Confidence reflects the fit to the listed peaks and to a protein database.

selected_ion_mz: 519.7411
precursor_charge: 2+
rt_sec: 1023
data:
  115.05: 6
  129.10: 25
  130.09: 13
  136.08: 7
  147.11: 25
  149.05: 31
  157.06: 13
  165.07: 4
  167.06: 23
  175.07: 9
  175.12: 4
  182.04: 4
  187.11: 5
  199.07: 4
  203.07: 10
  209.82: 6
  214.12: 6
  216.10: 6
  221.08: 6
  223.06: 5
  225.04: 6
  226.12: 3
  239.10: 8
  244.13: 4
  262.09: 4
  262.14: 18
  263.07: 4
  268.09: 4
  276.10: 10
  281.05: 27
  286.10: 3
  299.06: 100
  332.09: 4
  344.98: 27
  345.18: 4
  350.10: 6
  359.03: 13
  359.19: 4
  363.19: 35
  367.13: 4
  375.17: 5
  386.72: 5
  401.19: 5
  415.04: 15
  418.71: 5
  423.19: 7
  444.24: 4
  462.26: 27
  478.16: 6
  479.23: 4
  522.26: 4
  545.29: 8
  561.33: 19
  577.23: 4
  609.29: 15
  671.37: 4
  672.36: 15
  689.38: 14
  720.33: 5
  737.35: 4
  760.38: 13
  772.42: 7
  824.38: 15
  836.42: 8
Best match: SDM(+15.99)QVVTDK, 0.99
Elemental formula: C41H71N11O18S | Precursor mass error: -2.2 ppm | Share of listed intensity explained: 38% | Bonds covered: 7 of 8 | Protein match: Nitroreductase-family protein (CD630_11250, Q18AY4) | Position in protein: 161-169 | Neutral mass: 1037.468 Da | Residues the ladder does not order: S1-D2
Labelled peaks: 147.11 -> y1; 262.14 -> y2; 363.19 -> y3; 462.26 -> y4; 561.33 -> y5; 689.38 -> y6; 836.42 -> y7; 418.71 -> y7 2+; 203.07 -> b2; 350.10 -> b3; 478.16 -> b4; 577.23 -> b5; 129.10 -> y1-H2O; 130.09 -> y1-NH3; 244.13 -> y2-H2O; 345.18 -> y3-H2O; 671.37 -> y6-H2O; 672.36 -> y6-NH3; 772.42 -> y7-CH4SO; 386.72 -> y7-CH4SO 2+; 286.10 -> b3-CH4SO; 332.09 -> b3-H2O; 175.07 -> a2; 375.17 -> int. M(+15.99)QV

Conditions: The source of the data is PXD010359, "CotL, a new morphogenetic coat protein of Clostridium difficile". Source species: Clostridioides difficile 630. Sample details: strain: 630; material: spores; extract: total spore proteins, urea 8 M. The protease here was trypsin. Precursors were fragmented using HCD; instrument: Q Exactive HF.